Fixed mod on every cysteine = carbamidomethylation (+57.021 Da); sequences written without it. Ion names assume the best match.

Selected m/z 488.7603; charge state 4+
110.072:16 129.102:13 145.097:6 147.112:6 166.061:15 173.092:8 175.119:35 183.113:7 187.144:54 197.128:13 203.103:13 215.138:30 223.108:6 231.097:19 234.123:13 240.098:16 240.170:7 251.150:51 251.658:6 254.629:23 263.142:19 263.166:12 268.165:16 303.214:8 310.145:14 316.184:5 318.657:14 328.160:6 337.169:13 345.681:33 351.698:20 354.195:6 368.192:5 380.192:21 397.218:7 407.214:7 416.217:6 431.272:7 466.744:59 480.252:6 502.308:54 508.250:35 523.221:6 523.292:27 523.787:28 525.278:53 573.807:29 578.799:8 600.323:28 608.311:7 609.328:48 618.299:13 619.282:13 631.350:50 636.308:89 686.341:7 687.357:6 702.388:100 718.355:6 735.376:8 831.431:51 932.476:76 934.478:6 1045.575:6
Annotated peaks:
175.119	y1
303.214	y2
431.272	y3
502.308	y4
251.658	y4^2
631.350	y5
702.388	y6
351.698	y6^2
831.431	y7
416.217	y7^2
932.476	y8
466.744	y8^2
573.807	y10^2
609.328	y11^2
251.150	b2
380.192	b3
508.250	b4
254.629	b4^2
636.308	b5
318.657	b5^2
735.376	b6
368.192	b6^2
407.214	y7-H2O^2
600.323	y11-H2O^2
618.299	b5-H2O
619.282	b5-NH3
310.145	b5-NH3^2
718.355	b6-NH3
480.252	a4
608.311	a5
145.097	internal AT-CO
173.092	internal AT
187.144	internal TL-CO
197.128	internal TL-H2O
203.103	internal TE-CO
215.138	internal TL
231.097	internal TE
316.184	internal TLT
110.072	immonium H
Possible peptides: {"IHEQQVATLTEAEAQKR": 0.99}
Chemical formula: C82H138N26O29 | Precursor mass error: -0.1 ppm | Intensity explained: 76% | Bonds covered: 14 of 16 | Source protein: Uncharacterized protein C8orf74 (C8orf74, Q6P047) | Organism: Homo sapiens | Neutral mass: 1951.012 Da | Order taken from the database: I1-H2, T8-L9

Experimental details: Species: Homo sapiens. Fragmentation mode: HCD.